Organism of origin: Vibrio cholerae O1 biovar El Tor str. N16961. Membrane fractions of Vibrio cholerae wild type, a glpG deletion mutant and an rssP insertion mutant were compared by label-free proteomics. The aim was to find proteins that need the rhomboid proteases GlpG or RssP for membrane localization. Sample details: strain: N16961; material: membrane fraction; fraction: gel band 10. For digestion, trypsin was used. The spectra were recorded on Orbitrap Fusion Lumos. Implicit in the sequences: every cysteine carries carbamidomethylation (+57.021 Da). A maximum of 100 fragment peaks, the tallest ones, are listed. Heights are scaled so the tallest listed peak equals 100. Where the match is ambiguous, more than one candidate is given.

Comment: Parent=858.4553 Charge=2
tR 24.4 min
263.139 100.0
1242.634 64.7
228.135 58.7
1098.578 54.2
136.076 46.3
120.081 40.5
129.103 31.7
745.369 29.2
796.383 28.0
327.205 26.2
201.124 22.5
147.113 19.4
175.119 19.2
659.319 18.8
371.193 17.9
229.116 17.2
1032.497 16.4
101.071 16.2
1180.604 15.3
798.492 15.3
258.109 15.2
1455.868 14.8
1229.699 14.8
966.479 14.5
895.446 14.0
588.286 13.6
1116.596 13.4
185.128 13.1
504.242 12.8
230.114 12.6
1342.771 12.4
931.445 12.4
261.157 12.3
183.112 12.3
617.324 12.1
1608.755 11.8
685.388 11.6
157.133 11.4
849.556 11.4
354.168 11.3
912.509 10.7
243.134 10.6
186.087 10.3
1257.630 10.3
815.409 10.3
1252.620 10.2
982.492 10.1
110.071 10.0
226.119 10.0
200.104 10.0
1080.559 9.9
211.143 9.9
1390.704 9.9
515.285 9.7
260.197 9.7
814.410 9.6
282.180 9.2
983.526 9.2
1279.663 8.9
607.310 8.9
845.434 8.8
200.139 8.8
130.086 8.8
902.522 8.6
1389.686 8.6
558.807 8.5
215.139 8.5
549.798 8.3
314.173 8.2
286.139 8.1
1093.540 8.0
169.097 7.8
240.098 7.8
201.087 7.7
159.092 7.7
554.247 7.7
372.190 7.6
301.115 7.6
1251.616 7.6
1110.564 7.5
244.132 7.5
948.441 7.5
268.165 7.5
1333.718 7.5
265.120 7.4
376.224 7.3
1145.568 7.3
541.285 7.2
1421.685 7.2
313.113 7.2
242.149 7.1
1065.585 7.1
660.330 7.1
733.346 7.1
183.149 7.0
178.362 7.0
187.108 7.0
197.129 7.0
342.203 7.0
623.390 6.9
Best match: LNVFPLTWPALCER
Estimated confidence: 90%
Modifications: only the fixed ones
Precursor error: +5.6 ppm
Intensity explained: 22%
From protein: Sigma-54 dependent response regulator (VC_2135, Q9KQ67)
Organism: Vibrio cholerae
Peak labels:
m/z 120.081: imm. F
m/z 159.092: imm. W
m/z 175.119: y1
m/z 200.139: a2
m/z 228.135: b2
m/z 282.180: int. PAL
m/z 327.205: b3
m/z 745.369: y6
m/z 931.445: y7
m/z 1032.497: y8
m/z 1145.568: y9
m/z 1242.634: y10
m/z 1389.686: y11
Looks chimeric with: KATVDLGLNADIALGDGTVSTYFQHDILNENK, charge 4, m/z 858.94; its peaks: y1 147.113, y2 261.157, y4 504.242, b5 515.285, y5 617.324, b7 685.388, y7 845.434, y8 982.492, b11 1098.578, y10 1257.630